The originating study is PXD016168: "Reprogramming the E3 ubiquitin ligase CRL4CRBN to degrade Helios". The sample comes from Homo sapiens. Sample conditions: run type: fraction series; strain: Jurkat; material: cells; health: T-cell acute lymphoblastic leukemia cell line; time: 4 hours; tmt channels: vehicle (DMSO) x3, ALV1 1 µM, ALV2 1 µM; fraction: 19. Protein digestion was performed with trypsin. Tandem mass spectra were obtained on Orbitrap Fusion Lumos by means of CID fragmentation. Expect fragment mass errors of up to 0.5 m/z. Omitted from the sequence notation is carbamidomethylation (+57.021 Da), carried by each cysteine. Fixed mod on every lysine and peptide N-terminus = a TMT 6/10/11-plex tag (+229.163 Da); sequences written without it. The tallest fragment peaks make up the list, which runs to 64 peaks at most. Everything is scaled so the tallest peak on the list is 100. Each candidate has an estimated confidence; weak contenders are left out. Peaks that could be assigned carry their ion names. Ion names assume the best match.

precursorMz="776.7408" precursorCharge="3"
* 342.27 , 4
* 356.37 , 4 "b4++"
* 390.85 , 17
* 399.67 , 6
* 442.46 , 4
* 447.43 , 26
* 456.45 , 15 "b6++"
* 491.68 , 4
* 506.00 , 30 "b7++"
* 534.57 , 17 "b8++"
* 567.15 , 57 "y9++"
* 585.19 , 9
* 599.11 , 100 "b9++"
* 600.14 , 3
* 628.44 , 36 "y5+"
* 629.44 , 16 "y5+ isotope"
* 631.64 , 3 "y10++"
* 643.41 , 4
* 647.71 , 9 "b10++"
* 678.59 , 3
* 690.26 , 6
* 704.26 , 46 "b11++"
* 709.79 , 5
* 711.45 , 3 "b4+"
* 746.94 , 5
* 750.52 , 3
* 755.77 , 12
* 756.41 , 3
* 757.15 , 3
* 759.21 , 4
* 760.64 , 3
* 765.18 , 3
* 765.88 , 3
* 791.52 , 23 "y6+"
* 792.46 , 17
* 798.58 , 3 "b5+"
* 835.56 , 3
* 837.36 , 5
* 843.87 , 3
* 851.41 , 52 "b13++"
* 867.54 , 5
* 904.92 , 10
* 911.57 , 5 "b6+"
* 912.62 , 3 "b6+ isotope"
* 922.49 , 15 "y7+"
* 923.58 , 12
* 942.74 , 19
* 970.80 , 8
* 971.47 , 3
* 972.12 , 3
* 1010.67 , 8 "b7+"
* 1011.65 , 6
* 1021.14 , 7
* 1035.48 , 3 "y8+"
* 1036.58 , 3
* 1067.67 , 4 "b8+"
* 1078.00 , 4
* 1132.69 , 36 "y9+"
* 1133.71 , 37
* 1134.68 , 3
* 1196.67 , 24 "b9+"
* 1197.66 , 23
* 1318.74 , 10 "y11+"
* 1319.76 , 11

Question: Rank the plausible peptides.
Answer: {"HCALSLVGEPIMYPEINR": 0.99}